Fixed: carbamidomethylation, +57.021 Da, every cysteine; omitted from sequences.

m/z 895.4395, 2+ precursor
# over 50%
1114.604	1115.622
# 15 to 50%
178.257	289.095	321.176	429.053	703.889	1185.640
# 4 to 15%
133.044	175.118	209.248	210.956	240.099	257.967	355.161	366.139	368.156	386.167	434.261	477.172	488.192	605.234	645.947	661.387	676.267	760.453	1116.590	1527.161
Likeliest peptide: TSCQQAPEQVQVLSSK
Confidence in the match: probable, 90%
Modified residues: only the fixed ones | Calculated mass: 1788.8676 Da | Share of listed intensity explained: 56% | Bond coverage: 7 of 15 | Source protein: Cholinephosphotransferase 1 (Chpt1, D3YU39) | Organism: Mus musculus
Annotated peaks: 321.176 is y(3), 434.261 is y(4), 661.387 is y(6), 760.453 is y(7), 1114.604 is y(10), 1185.640 is y(11), 477.172 is b(4), 605.234 is b(5), 676.267 is b(6), 289.095 is internal CQ, 355.161 is internal PEQ, 488.192 is internal CQQA, 133.044 is immonium C(cam)

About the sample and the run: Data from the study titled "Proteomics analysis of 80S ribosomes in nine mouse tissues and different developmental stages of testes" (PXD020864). Species sampled: Mus musculus. Sample details: material: kidney; time: adult; extract: 80S ribosome (monosome) proteins. Protease used: trypsin. Which instrument and fragmentation? Orbitrap Fusion Lumos and HCD.